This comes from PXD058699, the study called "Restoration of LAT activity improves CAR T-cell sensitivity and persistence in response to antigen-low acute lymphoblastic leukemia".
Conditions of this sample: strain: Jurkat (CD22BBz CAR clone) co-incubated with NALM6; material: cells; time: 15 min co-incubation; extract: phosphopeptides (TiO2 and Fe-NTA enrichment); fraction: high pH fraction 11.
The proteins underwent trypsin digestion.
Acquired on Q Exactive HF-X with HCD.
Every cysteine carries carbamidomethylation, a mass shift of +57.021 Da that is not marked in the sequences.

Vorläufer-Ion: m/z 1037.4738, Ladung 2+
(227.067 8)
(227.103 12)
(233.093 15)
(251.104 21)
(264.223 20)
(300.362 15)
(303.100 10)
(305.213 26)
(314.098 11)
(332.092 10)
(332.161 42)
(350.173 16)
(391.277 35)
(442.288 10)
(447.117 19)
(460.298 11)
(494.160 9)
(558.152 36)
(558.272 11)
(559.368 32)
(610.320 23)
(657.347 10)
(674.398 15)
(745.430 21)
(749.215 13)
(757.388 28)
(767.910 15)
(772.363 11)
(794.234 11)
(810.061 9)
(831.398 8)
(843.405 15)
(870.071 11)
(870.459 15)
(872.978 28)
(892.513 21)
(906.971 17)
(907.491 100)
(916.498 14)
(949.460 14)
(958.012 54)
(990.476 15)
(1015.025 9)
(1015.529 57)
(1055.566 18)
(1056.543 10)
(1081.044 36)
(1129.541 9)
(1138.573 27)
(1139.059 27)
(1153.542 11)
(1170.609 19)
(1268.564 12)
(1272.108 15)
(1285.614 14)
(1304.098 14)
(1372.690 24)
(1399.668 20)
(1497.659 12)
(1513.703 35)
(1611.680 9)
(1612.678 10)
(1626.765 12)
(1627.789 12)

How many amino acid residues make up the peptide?
17 amino acid residues.

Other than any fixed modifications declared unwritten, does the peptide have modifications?
Affirmative: phosphorylation on S14 and a heavy SILAC label on R17.

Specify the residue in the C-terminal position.
Arginine, written R.

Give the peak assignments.
- 391.277: y3 +PLR(+6)
- 558.272: y4 +S(ph)
- 657.347: y5 +V
- 772.363: y6 +D
- 843.405: y7 +A
- 990.476: y8 +F
- 1153.542: y9 +Y
- 1268.564: y10 +D
- 1497.659: y12 +ND
- 1611.680: y13 +N
- 251.104: b2 +YS
- 350.173: b3 +V
- 460.298: y4-H3PO4
- 559.368: y5-H3PO4
- 674.398: y6-H3PO4
- 745.430: y7-H3PO4
- 892.513: y8-H3PO4
- 1055.566: y9-H3PO4
- 1170.609: y10-H3PO4
- 1285.614: y11-H3PO4
- 1399.668: y12-H3PO4
- 1513.703: y13-H3PO4
- 1626.765: y14-H3PO4
- 233.093: b2-H2O
- 332.161: b3-H2O
- 1612.678: y13 13C

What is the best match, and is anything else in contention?
YSVLNNDDYFADVS(ph)PLR(+6)
Confidence: firm

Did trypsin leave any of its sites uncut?
It has none.

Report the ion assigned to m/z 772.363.
m/z 772.363 is assigned as y6, that is, the last 6 residues (DVSPLR), charge 1+.